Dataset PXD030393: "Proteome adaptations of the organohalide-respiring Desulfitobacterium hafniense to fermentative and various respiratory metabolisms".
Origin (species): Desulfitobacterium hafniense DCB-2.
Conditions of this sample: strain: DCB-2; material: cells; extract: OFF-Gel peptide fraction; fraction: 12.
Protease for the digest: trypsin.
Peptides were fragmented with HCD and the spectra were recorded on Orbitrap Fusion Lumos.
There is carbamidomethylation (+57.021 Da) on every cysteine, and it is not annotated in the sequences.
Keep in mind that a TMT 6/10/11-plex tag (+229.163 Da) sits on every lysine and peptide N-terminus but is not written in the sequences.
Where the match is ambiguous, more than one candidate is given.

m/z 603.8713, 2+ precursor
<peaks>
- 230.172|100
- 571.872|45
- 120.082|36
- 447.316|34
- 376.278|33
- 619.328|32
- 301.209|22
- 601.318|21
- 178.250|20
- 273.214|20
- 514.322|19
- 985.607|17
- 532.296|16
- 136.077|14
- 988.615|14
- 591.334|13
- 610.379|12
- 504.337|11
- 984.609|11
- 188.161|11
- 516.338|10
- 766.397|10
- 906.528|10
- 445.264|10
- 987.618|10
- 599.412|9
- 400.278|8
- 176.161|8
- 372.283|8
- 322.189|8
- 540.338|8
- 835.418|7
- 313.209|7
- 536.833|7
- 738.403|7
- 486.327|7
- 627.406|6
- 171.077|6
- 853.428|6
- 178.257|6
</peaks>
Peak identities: y1+ +K at 376.28; y6+ at 906.53; b1+ +A at 301.21; b2+ +V at 400.28; b3+ +N at 514.32; b4+ +I at 627.41; y3-CH4SO+ at 516.34; b4-NH3+ at 610.38; a1+ at 273.21; a2+ at 372.28; a3+ at 486.33; a4+ at 599.41; prec-CH4SO++ at 571.87; intact tag at 230.17
Putative peptide: AVNIGM(ox)K - 99%
Modified residues: oxidation on M6 | Monoisotopic mass: 1205.7208 Da | Error: +6.0 ppm | Share of listed intensity explained: 47% | Protein: Peptidoglycan glycosyltransferase RodA (rodA, B8FUS9) | Protein positions: 310-316 | Species: Desulfitobacterium hafniense